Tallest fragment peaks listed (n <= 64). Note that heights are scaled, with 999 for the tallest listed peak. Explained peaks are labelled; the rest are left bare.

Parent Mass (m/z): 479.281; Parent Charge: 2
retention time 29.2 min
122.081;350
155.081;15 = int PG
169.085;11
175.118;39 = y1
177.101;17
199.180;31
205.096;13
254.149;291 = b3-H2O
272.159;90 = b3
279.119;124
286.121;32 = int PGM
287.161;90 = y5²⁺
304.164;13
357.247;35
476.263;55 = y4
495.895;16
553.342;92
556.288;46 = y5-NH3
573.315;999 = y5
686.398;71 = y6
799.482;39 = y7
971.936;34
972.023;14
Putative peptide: ASLIPGMLR, 99%
Modified residues: none | Formula: C42H76N12O11S | Calculated monoisotopic mass: 956.5477 Da | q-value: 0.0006 | From protein: phenylalanine--tRNA ligase (SS50377_12278, V6LSD9) | Neutral mass: 956.547 Da

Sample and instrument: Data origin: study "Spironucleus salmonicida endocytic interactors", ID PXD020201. The sample material stems from Spironucleus salmonicida. The sample: extract: native anti-HA co-immunoprecipitation eluate. Protease used: trypsin. The peptides were measured on Orbitrap Fusion Lumos.